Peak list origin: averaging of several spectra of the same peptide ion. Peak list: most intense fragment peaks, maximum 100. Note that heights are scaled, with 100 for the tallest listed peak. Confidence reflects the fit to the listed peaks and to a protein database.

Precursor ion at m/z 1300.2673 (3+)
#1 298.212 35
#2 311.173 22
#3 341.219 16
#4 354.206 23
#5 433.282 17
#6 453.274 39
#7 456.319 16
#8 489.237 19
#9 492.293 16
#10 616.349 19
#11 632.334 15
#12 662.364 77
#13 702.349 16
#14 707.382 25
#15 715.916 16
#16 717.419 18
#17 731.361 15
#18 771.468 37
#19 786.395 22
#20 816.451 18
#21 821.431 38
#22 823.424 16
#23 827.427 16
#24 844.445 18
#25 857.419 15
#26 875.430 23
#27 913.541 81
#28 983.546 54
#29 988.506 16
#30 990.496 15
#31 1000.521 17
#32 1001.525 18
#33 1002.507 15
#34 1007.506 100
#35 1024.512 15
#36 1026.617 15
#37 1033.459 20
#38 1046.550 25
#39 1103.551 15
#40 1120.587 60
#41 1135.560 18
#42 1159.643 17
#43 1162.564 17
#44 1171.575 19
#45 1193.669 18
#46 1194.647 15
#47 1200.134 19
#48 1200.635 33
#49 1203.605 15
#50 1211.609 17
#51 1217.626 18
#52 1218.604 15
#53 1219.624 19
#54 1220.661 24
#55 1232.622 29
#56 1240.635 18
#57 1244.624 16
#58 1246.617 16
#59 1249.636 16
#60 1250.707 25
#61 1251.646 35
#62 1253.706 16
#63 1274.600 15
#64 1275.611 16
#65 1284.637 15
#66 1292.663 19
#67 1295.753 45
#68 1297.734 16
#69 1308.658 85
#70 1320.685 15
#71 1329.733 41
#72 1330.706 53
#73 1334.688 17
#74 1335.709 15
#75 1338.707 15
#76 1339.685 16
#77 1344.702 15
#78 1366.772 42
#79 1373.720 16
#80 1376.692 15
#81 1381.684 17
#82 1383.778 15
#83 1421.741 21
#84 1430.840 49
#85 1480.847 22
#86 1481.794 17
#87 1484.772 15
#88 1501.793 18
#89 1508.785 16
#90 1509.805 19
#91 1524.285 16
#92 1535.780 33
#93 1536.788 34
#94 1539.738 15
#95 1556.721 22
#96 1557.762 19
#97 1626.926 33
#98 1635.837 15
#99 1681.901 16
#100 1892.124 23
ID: LMPNVAAFNSDNPAN[Deamidated]PYMEGEVN[Deamidated]LGMIWNGSAFVAR (50%); LMPNVAAFNSDN[Deamidated]PANPYMEGEVN[Deamidated]LGMIWNGSAFVAR (20%); LMPNVAAFN[Deamidated]SDNPANPYMEGEVN[Deamidated]LGMIWNGSAFVAR (15%); other (15%)
Too few site-determining ions to place the modification firmly.
Taxon: Escherichia coli
Matched peaks (first sequence): internal-PNV (311.173); y7^2+ (354.206); y4 (492.293); y6-18 (632.334); y13-18^2+ (702.349); y7 (707.382); a8 (816.451); y8 (821.431); b8-17 (827.427); b8 (844.445); y9-17 (990.496); y9 (1007.506); y10-17 (1103.551); y10 (1120.587); y21-18^2+ (1162.564); y21^2+ (1171.575); y11 (1251.646); b12 (1274.600); b12 isotope (1275.611); y12 (1308.658); y13 (1421.741); y14 (1536.788); b15-18 (1539.738); b15 (1557.762); y15 (1635.837)

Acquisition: The sample material stems from Escherichia coli. Peptides were fragmented with HCD.